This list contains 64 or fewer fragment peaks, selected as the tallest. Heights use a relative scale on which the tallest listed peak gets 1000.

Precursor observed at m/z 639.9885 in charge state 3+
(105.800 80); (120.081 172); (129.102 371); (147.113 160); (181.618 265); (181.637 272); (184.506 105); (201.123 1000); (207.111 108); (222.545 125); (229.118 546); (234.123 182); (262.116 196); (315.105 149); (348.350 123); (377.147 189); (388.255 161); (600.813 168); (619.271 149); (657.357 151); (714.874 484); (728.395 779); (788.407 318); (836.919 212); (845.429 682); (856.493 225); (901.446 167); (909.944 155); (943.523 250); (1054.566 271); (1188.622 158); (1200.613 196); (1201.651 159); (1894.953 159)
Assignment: VENFDLEQSKPQDQLK
Confidence in the match: confident
Chemical formula: C83H132N22O30
Precursor mass error: -2.2 ppm
Share of listed intensity explained: 79%
Backbone bonds with an ion: 11 of 15
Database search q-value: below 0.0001
Stretches of unproven order: E7-Q8, P11-D13, Q14-L15
Fragment assignments: y1 = 147.11 | y3 = 388.26 | y6 = 728.40 | y7 = 856.49 | y8 = 943.52 | y10 = 1200.61 | y10(2+) = 600.81 | y11(2+) = 657.36 | y12(2+) = 714.87 | y13(2+) = 788.41 | y14(2+) = 845.43 | y15(2+) = 909.94 | b2 = 229.12 | y1-H2O = 129.10 | y9-NH3 = 1054.57 | y14-NH3(2+) = 836.92 | y15-NH3(2+) = 901.45 | a2 = 201.12 | internal NF-CO = 234.12 | internal NF = 262.12 | internal NFD = 377.15 | imm. F = 120.08

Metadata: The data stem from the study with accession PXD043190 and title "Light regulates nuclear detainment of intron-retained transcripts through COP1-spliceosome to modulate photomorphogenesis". The sample material stems from Arabidopsis thaliana. The study asks how light and the E3 ligase COP1 control intron retention and nuclear detainment of intron-retained transcripts through the spliceosome during Arabidopsis seedling photomorphogenesis. For this proteomics part, tagged dominant cop1-6 suppressor proteins (DCS1–DCS6) were immunoprecipitated from overexpression lines, and co-purified proteins were identified to define the DCS interactomes and their links to the spliceosome. The sample: genotype: DCS2 overexpression (YFP tag); treatment: immunoprecipitation bait DCS2 (YFP tag). Protease used: trypsin. Acquired on Orbitrap Fusion with HCD.